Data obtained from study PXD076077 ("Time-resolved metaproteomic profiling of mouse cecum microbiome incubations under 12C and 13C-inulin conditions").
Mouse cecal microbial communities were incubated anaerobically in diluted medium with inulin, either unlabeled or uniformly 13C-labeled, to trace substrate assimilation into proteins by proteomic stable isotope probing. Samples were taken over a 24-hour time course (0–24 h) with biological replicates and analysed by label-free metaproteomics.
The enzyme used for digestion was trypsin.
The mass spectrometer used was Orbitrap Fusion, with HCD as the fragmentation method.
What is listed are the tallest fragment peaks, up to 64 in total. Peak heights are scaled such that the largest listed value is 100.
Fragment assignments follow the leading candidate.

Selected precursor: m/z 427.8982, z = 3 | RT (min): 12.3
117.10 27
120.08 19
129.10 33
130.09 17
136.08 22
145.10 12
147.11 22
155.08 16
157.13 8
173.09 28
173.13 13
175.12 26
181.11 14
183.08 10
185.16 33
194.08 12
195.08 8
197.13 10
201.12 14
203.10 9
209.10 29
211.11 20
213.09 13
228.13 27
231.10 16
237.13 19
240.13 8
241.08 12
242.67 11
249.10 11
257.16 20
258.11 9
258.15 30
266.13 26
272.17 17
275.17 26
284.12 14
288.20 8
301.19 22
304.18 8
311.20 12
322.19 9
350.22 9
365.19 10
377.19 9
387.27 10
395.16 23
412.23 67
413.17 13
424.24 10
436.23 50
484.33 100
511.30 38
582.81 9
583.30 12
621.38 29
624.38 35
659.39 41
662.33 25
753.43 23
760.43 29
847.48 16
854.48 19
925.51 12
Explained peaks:
- y(1)+ +K, 147.11
- y(2)+ +Q, 275.17
- y(3)+ +H, 412.23
- y(4)+ +V, 511.30
- y(5)+ +L, 624.38
- y(6)+ +E, 753.43
- y(7)+ +T, 854.48
- y(8)+ +A, 925.51
- b(2)+ +VQ, 228.13
- y(1)-H2O+, 129.10
- y(1)-NH3+, 130.09
- y(2)-H2O+, 257.16
- y(2)-NH3+, 258.15
- y(10)-H2O++, 582.81
- b(2)-NH3+, 211.11
- LVH internal, 350.22
- VHQ internal, 365.19
- y(10)-H2O++ 13C, 583.30
Top hit: VQEATELVHQK, probability 0.99
Calculated monoisotopic mass: 1280.6725 Da
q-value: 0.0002
Order not fixed by the main ion series: V1-Q2
Probable co-eluting peptide: HALNPEHPVLR (3+, m/z 428.24): y(1)+ 175.12, b(2)+ 209.10, y(2)+ 288.20, b(3)+ 322.19, y(3)+ 387.27, b(4)+ 436.23, y(4)+ 484.33, y(5)+ 621.38, b(6)+ 662.33, y(7)+ 847.48